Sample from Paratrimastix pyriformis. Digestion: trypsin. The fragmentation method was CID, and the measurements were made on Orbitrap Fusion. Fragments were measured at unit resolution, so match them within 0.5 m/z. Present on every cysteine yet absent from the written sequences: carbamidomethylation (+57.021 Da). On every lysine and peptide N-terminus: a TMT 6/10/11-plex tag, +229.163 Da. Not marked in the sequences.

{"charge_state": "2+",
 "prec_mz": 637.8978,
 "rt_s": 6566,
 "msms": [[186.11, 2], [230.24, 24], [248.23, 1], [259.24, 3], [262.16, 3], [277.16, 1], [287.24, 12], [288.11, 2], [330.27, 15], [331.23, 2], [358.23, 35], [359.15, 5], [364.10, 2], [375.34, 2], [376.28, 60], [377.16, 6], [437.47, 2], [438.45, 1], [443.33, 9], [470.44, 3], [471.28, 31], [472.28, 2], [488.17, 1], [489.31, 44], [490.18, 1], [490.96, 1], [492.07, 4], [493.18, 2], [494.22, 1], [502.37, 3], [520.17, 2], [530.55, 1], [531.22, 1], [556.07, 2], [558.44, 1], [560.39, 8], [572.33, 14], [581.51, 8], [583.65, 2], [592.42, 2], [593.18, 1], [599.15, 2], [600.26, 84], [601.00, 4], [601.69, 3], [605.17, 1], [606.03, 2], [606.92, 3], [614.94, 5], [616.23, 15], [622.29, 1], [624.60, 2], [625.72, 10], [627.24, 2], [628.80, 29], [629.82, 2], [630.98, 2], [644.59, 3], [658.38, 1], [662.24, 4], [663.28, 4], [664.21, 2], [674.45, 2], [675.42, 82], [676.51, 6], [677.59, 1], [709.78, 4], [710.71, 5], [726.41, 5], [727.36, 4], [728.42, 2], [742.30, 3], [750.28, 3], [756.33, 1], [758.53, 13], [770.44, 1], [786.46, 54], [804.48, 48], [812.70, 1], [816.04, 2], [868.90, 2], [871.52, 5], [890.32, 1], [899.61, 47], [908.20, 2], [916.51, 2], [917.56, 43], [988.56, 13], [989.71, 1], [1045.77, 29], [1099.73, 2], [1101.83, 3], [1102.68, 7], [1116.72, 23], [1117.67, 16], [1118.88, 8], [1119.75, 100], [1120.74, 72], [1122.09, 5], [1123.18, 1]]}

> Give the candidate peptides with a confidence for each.
GALEWLK
How sure: 99%

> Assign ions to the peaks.
259.24 a1; 287.24 b1; 330.27 a2; 358.23 b2; 376.28 y1; 377.16 y1 isotope; 443.33 a3; 471.28 b3; 472.28 b3 isotope; 489.31 y2; 490.18 y2 isotope; 572.33 a4; 600.26 b4; 628.80 precursor-H2O++; 675.42 y3; 676.51 y3 isotope; 758.53 a5; 786.46 b5; 804.48 y4; 871.52 a6; 899.61 b6; 917.56 y5; 988.56 y6; 989.71 y6 isotope

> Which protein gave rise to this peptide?
Narbonolide/10-deoxymethynolide synthase PikA1 (PAPYR_8948, A0ABQ8U9J5), residues 1958 to 1964.

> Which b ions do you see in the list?
b1, b2, b3, b4, b5 and b6.

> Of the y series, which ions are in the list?
y1, y2, y3, y4, y5 and y6.